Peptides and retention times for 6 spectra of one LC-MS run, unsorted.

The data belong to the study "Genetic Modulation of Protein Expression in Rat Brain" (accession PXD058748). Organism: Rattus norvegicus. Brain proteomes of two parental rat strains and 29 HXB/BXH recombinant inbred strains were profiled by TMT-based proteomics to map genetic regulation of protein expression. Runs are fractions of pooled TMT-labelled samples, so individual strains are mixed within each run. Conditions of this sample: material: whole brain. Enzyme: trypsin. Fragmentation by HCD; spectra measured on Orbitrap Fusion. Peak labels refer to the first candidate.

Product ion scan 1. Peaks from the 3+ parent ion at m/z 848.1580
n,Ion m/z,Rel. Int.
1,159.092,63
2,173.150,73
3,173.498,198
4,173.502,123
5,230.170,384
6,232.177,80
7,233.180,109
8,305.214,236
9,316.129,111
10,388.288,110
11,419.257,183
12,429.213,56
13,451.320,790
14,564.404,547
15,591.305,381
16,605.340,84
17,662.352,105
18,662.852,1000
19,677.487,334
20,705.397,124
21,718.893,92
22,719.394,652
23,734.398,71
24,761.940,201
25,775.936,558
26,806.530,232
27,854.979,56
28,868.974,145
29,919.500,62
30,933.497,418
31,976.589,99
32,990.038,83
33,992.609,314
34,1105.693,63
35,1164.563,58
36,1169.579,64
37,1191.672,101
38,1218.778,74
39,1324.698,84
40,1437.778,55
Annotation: 451.320 [y1], 564.404 [y2], 677.487 [y3], 806.530 [y4], 992.609 [y5], 1105.693 [y6], 1218.778 [y7], 976.589 [y11^2], 419.257 [b1], 591.305 [b3], 605.340 [b6^2], 1324.698 [b7], 662.852 [b7^2], 1437.778 [b8], 719.394 [b8^2], 775.936 [b9^2], 868.974 [b10^2], 933.497 [b11^2], 990.038 [b12^2], 316.129 [internal-WE], 429.213 [internal-IWE], 734.398 [internal-DGK(tmtpro)E], 159.092 [imm(W)], 305.214 [intact tag]
Top candidate: (tmtpro)-NGDGK(tmtpro)EDLIWEILK(tmtpro) - very strong, 99%
Recorded at 96.2 min

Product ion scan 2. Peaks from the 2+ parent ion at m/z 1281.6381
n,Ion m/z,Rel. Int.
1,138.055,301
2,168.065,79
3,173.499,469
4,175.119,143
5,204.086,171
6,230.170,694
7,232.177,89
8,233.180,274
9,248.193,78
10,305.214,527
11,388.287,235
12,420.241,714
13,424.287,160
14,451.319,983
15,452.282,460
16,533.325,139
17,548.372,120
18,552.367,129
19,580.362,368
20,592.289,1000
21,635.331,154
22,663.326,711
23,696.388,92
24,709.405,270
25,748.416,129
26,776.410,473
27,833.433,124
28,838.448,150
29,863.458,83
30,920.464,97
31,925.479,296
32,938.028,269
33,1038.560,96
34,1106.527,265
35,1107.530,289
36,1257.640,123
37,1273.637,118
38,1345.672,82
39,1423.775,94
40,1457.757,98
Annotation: 451.319 [y1], 580.362 [y2], 709.405 [y3], 838.448 [y4], 925.479 [y5], 1038.560 [y6], 420.241 [b1], 592.289 [b3], 663.326 [b4], 776.410 [b5], 833.433 [b6], 920.464 [b7], 1106.527 [b9], 635.331 [a4], 748.416 [a5], 305.214 [intact tag], 1107.530 [b9 M+1]
Top candidate: (tmtpro)-DGDAIGSADLSSMLSEEEK(tmtpro) - very strong, 99%
Recorded at 87.1 min

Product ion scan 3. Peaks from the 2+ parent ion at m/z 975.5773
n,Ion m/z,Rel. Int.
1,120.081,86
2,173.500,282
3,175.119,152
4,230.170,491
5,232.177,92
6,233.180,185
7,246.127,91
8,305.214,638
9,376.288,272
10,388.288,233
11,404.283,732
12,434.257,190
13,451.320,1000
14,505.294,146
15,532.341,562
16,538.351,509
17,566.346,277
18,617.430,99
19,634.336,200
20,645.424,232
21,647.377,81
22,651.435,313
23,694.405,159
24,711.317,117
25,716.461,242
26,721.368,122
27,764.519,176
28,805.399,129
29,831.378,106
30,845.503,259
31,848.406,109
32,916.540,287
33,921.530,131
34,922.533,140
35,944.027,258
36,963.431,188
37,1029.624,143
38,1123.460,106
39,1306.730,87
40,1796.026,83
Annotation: 451.320 [y1], 566.346 [y2], 694.405 [y3], 921.530 [y5], 404.283 [b1], 532.341 [b2], 645.424 [b3], 716.461 [b4], 845.503 [b5], 916.540 [b6], 1029.624 [b7], 376.288 [a1], 617.430 [a3], 305.214 [intact tag], 922.533 [y5 M+1]
Top candidate: (tmtpro)-VQIAEAINLQDK(tmtpro) - very strong, 99%
Recorded at 83.1 min

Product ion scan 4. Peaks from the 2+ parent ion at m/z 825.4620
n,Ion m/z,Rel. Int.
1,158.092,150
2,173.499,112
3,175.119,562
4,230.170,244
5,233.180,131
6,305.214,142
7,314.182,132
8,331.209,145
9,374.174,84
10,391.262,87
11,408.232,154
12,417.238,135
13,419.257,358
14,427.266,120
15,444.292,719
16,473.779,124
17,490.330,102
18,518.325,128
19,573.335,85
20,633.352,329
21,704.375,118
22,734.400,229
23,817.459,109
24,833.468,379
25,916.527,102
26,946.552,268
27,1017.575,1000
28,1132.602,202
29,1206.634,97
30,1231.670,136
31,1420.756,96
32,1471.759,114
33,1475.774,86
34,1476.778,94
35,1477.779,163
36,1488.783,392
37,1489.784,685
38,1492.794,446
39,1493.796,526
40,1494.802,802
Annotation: 175.119 [y1], 331.209 [y3], 444.292 [y4], 573.335 [y5], 704.375 [y6], 817.459 [y7], 916.527 [y8], 1017.575 [y9], 1132.602 [y10], 1231.670 [y11], 419.257 [b1], 518.325 [b2], 633.352 [b3], 734.400 [b4], 833.468 [b5], 946.552 [b6], 1206.634 [b8], 158.092 [y1-17], 314.182 [y3-17], 427.266 [y4-17], 391.262 [a1], 490.330 [a2], 374.174 [internal-LME], 305.214 [intact tag]
Top candidate: (tmtpro)-NVDTVLMELGVR - very strong, 99%
Recorded at 95.4 min

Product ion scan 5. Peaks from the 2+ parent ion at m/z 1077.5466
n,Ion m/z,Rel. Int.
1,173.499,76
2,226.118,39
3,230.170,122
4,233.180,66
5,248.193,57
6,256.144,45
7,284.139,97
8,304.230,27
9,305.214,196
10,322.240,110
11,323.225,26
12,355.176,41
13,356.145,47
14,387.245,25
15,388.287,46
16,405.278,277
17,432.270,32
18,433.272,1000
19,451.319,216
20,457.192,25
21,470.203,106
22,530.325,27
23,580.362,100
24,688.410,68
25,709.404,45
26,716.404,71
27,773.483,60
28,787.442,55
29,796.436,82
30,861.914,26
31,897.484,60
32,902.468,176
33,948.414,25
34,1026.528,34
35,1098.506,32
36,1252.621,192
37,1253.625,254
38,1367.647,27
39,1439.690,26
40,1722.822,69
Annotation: 451.319 [y1], 580.362 [y2], 709.404 [y3], 796.436 [y4], 897.484 [y5], 1026.528 [y6], 1252.621 [y8], 1367.647 [y9], 433.272 [b1], 530.325 [b2], 716.404 [b3], 787.442 [b4], 902.468 [b5], 405.278 [a1], 688.410 [a3], 256.144 [internal-PW-28], 284.139 [internal-PW], 355.176 [internal-PWA], 356.145 [internal-PEE], 457.192 [internal-PEET], 470.203 [internal-PWAD], 305.214 [intact tag], 1253.625 [y8 M+1]
Top candidate: (tmtpro)-QPWADPEETSEEK(tmtpro) - very strong, 99%
Recorded at 46.4 min

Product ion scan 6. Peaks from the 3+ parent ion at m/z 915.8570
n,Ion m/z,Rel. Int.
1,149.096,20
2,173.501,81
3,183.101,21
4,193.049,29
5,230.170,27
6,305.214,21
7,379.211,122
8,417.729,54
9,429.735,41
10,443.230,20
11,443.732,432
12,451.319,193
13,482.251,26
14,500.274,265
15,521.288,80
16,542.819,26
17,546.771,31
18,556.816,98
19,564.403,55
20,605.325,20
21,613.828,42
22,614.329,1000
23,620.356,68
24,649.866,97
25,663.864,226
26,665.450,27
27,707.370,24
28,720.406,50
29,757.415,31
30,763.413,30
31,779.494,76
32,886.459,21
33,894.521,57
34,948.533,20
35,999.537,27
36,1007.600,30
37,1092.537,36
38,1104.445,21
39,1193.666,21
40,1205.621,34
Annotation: 451.319 [y1], 564.403 [y2], 665.450 [y3], 779.494 [y5], 894.521 [y6], 1007.600 [y7], 1193.666 [y9], 521.288 [b2], 620.356 [b3], 757.415 [b4], 379.211 [b4^2], 886.459 [b5], 443.732 [b5^2], 999.537 [b6], 500.274 [b6^2], 556.816 [b7^2], 614.329 [b8^2], 663.864 [b9^2], 720.406 [b10^2], 605.325 [b8-18^2], 305.214 [intact tag]
Top candidate: (tmtpro)-TDVHELLDVIIADLDGGTIK(tmtpro) - very strong, 99%
Recorded at 107.4 min